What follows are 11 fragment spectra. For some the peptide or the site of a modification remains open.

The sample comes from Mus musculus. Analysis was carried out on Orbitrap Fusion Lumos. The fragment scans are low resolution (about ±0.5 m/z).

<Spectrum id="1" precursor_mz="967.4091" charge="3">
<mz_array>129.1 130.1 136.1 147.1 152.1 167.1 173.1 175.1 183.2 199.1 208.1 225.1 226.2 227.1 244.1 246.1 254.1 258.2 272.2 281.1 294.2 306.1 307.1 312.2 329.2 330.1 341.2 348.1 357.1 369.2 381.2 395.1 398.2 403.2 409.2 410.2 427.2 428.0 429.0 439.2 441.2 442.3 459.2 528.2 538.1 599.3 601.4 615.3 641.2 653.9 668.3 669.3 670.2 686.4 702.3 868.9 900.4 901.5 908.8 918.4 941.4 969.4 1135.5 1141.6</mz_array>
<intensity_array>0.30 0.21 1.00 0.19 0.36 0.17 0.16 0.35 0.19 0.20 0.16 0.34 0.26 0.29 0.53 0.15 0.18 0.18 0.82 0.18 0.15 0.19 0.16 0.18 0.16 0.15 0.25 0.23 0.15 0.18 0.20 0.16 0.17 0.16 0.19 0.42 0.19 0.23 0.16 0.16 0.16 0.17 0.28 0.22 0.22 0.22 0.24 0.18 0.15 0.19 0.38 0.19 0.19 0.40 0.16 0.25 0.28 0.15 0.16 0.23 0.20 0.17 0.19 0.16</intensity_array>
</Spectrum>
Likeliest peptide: unidentified

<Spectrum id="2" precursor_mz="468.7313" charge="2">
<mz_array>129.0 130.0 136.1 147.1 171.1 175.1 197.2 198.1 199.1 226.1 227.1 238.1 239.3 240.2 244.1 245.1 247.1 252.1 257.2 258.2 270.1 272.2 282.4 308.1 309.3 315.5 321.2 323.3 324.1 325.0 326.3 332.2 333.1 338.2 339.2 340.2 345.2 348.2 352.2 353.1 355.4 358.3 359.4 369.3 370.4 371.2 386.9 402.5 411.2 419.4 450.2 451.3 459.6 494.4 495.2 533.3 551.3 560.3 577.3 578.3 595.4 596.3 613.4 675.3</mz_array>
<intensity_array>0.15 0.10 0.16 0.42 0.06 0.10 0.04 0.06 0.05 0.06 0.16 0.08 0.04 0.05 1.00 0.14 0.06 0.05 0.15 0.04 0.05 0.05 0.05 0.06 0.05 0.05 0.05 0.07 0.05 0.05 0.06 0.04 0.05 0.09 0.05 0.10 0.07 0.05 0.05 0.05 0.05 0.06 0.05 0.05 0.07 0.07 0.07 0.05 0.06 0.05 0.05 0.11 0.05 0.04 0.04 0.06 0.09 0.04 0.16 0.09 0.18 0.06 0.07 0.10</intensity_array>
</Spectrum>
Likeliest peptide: QKT[Phospho]PGTPK (95%)
Interpreted peaks:
ion	m/z
y1-H2O	129.0
y1	147.1
y2-H2O	226.1
y2-NH3	227.1
b2-NH3	240.2
y2	244.1
b2	257.2
b3-H3PO4	340.2
y3	345.2
b5-H3PO4	494.4
b6-H3PO4	595.4
b6-H3PO4+i	596.3
b6-H2O	675.3

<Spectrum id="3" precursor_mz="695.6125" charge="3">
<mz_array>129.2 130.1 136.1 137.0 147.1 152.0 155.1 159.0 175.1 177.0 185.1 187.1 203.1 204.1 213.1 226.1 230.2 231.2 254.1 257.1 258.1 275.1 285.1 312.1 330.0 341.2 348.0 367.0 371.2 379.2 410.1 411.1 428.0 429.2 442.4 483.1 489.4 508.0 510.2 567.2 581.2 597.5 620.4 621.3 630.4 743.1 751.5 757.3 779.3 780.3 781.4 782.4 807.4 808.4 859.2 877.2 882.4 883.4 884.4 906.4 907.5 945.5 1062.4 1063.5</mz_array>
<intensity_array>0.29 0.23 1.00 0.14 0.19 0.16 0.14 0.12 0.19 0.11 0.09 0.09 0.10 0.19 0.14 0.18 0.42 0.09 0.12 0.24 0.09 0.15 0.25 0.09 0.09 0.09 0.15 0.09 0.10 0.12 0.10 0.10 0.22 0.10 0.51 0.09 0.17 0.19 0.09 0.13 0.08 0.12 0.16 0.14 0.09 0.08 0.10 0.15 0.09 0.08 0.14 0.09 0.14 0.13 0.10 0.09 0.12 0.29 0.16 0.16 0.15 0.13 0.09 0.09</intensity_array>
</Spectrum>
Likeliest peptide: HFGSS[Phospho]S[Phospho]ETFSTHMTLAGK (50%); or HFGSS[Phospho]SET[Phospho]FSTHMTLAGK (15%); or HFGS[Phospho]S[Phospho]SETFSTHMTLAGK (10%); or HFGS[Phospho]SS[Phospho]ETFSTHMTLAGK (10%)
Localization is not certain.
Interpreted peaks (top candidate):
ion	m/z
y1	147.1
y2-NH3	187.1
y2	204.1
a2 or y3-H2O	257.1
y3	275.1
b2	285.1
y4-NH3	371.2
y7^2	379.2
y5 or b12^3	489.4
y11^2	597.5
y6	620.4
y7	757.3
y9	945.5

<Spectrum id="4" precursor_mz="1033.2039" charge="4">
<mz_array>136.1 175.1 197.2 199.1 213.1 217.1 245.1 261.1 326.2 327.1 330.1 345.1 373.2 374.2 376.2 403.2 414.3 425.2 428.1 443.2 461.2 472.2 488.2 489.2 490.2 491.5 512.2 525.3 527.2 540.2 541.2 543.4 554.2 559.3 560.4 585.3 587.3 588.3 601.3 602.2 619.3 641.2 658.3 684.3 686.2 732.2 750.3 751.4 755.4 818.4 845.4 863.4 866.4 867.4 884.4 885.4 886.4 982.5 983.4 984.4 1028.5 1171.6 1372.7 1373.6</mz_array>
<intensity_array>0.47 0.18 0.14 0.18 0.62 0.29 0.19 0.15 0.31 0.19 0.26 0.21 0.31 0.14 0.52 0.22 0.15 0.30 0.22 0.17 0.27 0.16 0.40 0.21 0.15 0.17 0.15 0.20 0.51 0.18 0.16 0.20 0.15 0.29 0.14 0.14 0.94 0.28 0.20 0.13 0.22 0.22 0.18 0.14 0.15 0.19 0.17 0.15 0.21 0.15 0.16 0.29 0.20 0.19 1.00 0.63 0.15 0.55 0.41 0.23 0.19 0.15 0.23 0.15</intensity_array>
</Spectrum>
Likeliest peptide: unassigned

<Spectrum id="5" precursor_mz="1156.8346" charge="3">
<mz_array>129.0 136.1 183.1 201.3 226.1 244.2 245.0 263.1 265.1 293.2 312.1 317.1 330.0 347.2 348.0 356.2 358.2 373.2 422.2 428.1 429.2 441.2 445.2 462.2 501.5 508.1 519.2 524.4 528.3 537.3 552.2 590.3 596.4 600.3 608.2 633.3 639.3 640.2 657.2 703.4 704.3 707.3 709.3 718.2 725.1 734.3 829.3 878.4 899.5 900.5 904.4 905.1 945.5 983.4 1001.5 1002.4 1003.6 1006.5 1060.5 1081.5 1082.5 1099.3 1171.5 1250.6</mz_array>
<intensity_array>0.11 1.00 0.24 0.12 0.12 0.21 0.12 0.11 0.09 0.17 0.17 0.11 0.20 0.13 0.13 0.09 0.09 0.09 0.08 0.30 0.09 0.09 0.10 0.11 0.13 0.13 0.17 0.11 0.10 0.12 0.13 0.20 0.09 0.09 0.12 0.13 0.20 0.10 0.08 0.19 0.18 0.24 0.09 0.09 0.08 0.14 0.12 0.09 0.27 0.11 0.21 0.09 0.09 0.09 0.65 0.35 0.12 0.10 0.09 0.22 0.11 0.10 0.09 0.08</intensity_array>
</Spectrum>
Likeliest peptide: none found

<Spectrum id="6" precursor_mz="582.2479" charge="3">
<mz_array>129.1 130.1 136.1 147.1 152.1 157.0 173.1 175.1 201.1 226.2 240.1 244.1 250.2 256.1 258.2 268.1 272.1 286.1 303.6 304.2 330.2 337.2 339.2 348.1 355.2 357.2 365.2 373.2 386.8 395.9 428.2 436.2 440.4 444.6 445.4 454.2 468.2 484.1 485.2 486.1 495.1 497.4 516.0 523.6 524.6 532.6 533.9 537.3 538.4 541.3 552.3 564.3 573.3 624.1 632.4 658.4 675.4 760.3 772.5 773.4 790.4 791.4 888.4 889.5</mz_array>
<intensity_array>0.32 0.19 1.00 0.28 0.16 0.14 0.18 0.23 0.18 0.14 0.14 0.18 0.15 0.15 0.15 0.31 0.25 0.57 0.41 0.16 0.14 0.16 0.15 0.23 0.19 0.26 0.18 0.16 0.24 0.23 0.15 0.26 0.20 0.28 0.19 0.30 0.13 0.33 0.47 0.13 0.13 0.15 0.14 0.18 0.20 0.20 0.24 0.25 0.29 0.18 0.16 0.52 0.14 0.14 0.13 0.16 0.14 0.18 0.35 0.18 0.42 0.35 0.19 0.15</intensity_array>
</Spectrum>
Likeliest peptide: SS[Phospho]ESLSSVPSS[Phospho]PHRK (25%); or SSES[Phospho]LSSVPSS[Phospho]PHRK (20%); or S[Phospho]SESLSSVPSS[Phospho]PHRK (15%); or SS[Phospho]ESLSSVPS[Phospho]SPHRK (10%)
Localization is not certain.
Interpreted peaks (top candidate):
ion	m/z
y1-H2O	129.1
y1	147.1
b2-H3PO4	157.0
b3-H3PO4	286.1
b4-H3PO4	373.2
y3	440.4
y4	537.3
b6-H3PO4	573.3
y7	888.4

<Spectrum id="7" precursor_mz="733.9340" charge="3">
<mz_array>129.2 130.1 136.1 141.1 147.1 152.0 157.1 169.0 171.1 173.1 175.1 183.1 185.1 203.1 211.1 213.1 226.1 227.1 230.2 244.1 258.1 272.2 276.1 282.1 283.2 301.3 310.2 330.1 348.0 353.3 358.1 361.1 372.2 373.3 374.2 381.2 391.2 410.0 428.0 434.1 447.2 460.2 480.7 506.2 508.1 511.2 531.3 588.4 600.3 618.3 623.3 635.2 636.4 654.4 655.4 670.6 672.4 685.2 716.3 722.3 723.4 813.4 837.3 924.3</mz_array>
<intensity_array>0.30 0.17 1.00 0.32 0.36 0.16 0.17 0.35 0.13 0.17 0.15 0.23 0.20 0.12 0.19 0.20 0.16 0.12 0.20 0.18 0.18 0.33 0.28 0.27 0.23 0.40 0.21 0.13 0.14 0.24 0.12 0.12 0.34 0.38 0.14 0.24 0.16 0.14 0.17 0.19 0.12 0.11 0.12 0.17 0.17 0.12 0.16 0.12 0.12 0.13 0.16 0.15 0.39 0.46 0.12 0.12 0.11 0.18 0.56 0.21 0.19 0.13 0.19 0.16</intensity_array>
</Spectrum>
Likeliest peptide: APLVAS[Phospho]DSSSS[Phospho]GGSDSEDDEK (15%); or APLVAS[Phospho]DSSS[Phospho]SGGSDSEDDEK (10%); or APLVASDSSS[Phospho]S[Phospho]GGSDSEDDEK (10%); or APLVASDSS[Phospho]SS[Phospho]GGSDSEDDEK (10%)
Localization is not certain.
Interpreted peaks (top candidate):
ion	m/z
a2	141.1
y1	147.1
b2	169.0
y2-H2O	258.1
y2	276.1
b3	282.1
a4	353.3
b4	381.2
y3	391.2
y4	506.2
y5	635.2
b7-H3PO4	636.4
b7-H2O	716.3
y6	722.3
y7	837.3
y8	924.3

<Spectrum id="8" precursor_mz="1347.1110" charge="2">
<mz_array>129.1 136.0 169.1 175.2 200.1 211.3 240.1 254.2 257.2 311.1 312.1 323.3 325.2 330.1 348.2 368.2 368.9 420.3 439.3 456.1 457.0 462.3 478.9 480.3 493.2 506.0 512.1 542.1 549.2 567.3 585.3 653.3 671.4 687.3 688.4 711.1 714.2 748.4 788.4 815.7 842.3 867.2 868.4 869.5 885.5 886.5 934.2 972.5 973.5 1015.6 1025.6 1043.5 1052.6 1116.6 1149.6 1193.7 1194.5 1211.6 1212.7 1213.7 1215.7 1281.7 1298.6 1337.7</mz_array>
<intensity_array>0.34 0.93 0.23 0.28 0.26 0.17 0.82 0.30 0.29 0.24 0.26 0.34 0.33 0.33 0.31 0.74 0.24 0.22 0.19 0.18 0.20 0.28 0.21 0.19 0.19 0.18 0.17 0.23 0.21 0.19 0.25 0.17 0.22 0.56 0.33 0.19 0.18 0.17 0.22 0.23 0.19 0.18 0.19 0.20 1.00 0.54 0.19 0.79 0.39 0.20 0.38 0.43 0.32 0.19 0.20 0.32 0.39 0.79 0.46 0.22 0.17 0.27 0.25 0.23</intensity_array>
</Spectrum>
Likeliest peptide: no reliable match

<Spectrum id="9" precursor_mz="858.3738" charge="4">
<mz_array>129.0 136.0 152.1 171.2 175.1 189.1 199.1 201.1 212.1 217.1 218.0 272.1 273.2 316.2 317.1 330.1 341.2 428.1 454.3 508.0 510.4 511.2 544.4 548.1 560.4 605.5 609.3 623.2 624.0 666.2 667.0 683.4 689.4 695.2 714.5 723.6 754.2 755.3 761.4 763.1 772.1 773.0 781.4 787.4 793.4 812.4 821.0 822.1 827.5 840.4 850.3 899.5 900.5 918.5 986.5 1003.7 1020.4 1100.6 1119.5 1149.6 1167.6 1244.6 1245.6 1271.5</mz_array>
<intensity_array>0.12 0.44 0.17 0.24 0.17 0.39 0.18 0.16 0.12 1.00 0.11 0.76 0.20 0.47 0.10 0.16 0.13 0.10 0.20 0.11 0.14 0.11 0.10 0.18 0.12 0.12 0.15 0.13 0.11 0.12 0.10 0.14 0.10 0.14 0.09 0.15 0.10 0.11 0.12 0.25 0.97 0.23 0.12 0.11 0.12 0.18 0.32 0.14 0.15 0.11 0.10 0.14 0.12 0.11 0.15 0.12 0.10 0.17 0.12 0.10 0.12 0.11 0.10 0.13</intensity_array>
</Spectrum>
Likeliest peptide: SEVVEDEGPRS[Phospho]PVAEEPGGSGSNSSETKLS[Phospho]PR (95%)
Interpreted peaks:
ion	m/z
y1	175.1
a2	189.1
b2-H2O	199.1
b2	217.1
y2	272.1
b3	316.2
y3-H3PO4	341.2
y4-H3PO4	454.3
b5	544.4
y6-H3PO4	683.4
y15-H3PO4^2	723.6
y16-H3PO4^2	772.1
y6	781.4
y16^2	821.0
y8-H3PO4	899.5
y9-H3PO4	986.5
y10-H3PO4	1100.6
y12-H3PO4 or y24-H3PO4^2	1244.6

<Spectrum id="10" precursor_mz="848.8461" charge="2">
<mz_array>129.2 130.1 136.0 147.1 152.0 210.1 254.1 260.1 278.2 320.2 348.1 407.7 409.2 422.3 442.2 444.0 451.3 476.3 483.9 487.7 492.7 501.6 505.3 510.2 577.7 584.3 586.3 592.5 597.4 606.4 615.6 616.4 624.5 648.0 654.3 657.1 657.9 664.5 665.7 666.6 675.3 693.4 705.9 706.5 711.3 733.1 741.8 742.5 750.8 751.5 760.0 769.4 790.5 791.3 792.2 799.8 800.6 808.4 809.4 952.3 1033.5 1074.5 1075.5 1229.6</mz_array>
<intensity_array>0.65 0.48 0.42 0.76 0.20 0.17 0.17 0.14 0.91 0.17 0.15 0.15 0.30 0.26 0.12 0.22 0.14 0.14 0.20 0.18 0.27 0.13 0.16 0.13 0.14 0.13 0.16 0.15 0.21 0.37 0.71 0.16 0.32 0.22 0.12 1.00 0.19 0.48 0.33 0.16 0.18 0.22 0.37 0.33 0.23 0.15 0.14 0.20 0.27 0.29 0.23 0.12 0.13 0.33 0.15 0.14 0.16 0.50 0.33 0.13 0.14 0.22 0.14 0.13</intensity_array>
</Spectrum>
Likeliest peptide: TST[Phospho]PVRS[Phospho]PGGSTMMK (60%); or T[Phospho]STPVRS[Phospho]PGGSTMMK (20%); or TS[Phospho]TPVRS[Phospho]PGGSTMMK (20%)
Localization is not certain.
Interpreted peaks (top candidate):
ion	m/z
y1-H2O	129.2
y1	147.1
y2-H2O	260.1
y2	278.2
y3	409.2
y4	510.2
y5	597.4
y11^2 or y12-H3PO4^2	615.6
y6	654.3
y12^2	664.5
y13-H3PO4^2	705.9
y7	711.3
b7-H3PO4	791.3
b7-H3PO4+i	792.2
prec-H3PO4^2	799.8
y8	808.4
y8+i	809.4
y10-H3PO4	1033.5
y12-H3PO4	1229.6

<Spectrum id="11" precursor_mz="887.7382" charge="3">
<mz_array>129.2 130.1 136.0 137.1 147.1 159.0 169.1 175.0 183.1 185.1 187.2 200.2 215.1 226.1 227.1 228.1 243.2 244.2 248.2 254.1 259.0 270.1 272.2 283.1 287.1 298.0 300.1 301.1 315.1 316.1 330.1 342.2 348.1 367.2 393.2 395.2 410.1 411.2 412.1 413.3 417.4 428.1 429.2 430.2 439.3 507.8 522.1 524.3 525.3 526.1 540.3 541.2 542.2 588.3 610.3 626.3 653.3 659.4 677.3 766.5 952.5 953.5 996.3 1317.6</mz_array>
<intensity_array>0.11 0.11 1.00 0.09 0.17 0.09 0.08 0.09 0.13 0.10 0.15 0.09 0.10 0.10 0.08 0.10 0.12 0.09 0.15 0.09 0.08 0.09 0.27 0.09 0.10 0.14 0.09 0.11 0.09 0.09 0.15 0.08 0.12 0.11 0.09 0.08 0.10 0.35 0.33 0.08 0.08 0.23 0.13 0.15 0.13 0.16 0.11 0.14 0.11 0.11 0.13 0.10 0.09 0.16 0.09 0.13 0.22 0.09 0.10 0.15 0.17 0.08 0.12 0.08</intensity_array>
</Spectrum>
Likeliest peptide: QWNLTS[Phospho]PSEETLNEGEILEYTK (65%); or QWNLTSPSEET[Phospho]LNEGEILEYTK (15%); or QWNLTSPS[Phospho]EETLNEGEILEYTK (10%); or QWNLT[Phospho]SPSEETLNEGEILEYTK (5%)
Localization is not certain.
Interpreted peaks (top candidate):
ion	m/z
y1-NH3	130.1
immonium Y	136.0
y1	147.1
immonium W	159.0
y2	248.2
a2	287.1
b2	315.1
y3-H2O	393.2
y3	411.2
b4-H2O	524.3
y4	540.3
b5-NH3	626.3
y5	653.3
b11^2	677.3
y6	766.5
y8	952.5
y8+i	953.5